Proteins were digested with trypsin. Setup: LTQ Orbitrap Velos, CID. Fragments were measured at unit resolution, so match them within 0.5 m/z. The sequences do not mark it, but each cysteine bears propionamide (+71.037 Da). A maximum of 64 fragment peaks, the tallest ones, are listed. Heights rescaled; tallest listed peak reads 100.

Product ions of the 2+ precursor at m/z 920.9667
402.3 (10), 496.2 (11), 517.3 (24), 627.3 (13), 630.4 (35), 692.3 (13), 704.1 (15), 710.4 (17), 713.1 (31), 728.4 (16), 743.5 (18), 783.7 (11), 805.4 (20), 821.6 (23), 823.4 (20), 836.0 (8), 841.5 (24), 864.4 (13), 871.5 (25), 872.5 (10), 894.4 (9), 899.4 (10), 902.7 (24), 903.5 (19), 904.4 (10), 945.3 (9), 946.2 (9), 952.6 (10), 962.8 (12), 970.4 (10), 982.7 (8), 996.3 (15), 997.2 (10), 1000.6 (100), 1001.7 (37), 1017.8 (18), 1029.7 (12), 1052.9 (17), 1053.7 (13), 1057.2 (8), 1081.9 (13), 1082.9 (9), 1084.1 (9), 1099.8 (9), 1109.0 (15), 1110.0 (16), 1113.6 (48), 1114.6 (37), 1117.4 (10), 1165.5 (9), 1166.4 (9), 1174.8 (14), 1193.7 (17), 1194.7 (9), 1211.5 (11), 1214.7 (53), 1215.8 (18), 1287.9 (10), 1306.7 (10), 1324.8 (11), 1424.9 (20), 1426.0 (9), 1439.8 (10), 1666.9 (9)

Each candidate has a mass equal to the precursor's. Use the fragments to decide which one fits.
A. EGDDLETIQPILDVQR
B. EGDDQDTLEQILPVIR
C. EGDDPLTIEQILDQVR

Pick C, EGDDPLTIEQILDQVR. Matched b and y ions stand at 12 for A, 4 for B and 18 for C.

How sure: 0.99
Peak assignments: 402.3 (y3) | 496.2 (b5-H2O) | 517.3 (y4) | 627.3 (b6) | 630.4 (y5) | 710.4 (b7-H2O) | 713.1 (y12++) | 728.4 (b7) | 743.5 (y6) | 823.4 (b8-H2O) | 841.5 (b8) | 871.5 (y7) | 872.5 (y7 isotope) | 970.4 (b9) | 1000.6 (y8) | 1001.7 (y8 isotope) | 1113.6 (y9) | 1114.6 (y9 isotope) | 1193.7 (b11-H2O) | 1211.5 (b11) | 1214.7 (y10) | 1215.8 (y10 isotope) | 1306.7 (b12-H2O) | 1324.8 (b12) | 1424.9 (y12) | 1426.0 (y12 isotope) | 1439.8 (b13) | 1666.9 (b15)